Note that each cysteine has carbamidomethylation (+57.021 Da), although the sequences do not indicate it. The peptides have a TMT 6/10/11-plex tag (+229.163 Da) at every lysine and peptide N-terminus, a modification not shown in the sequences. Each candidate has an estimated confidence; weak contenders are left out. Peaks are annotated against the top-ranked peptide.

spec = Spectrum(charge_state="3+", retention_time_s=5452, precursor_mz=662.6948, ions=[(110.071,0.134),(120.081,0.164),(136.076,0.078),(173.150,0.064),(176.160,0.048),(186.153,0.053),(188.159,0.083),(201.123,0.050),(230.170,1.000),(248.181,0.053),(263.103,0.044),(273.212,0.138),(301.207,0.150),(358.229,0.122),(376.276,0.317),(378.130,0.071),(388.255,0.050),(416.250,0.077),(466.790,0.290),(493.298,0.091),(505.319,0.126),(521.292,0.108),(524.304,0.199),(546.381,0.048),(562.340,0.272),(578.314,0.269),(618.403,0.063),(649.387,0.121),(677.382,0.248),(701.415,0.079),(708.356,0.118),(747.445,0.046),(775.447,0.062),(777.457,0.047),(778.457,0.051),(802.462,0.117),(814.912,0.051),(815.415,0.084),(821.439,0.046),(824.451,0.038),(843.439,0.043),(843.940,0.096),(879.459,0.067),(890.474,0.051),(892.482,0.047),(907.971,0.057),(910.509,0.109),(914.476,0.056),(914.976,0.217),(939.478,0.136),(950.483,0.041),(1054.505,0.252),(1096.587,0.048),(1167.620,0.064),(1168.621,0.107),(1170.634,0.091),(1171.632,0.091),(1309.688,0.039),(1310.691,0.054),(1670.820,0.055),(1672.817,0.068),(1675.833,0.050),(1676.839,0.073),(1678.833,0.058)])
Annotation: 120.081 imm. F | 136.076 imm. Y | 230.170 tag ion | 263.103 internal FD | 273.212 a1 | 301.207 b1 | 358.229 b2 | 376.276 y1 | 378.130 internal FDD | 466.790 y6^2 | 493.298 a3 | 505.319 y2 | 521.292 b3 | 524.304 y7^2 | 562.340 y3 | 578.314 b4 | 649.387 a5 | 677.382 b5 | 701.415 y4-NH3 | 802.462 y5-NH3 | 824.451 b6 | 843.439 y13^2 | 939.478 b7 | 1054.505 b8 | 1309.688 y9 | 1310.691 y9 iso1
Call: AGYGVFDDITRGEK, 0.99
Calculated monoisotopic mass: 1985.0624 Da | Precursor error: +0.1 ppm | Explained intensity: 63% | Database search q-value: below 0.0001 | Protein match: Alsin (Als2, Q920R0) | Location: 1155-1168 | Protein's organism: Mus musculus | Observed mass: 1985.063 Da | Order taken from the database: I9-R11

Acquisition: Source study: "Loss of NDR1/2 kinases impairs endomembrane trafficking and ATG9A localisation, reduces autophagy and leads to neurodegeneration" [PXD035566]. The sample is from Mus musculus. Hippocampus lysis, trypsin digestion, TMT 10-plex labelling, pooling, C18 cleanup, sequential TiO2/Fe-NTA phosphoenrichment (flow-through for total proteome), high-pH reversed-phase fractionation; DDA on Orbitrap Eclipse with HCD MS2 or SPS MS3. Sample details: strain: C57BL/6J background; material: hippocampus; time: postnatal day 20; extract: total proteome (phospho-enrichment flow-through), high-pH reversed-phase fraction; tmt mix: 5 control and 5 Ndr1/2 double knockout hippocampi; fraction: high-pH fraction 4. Digestion protease: trypsin. Which instrument and fragmentation? Orbitrap Eclipse and HCD.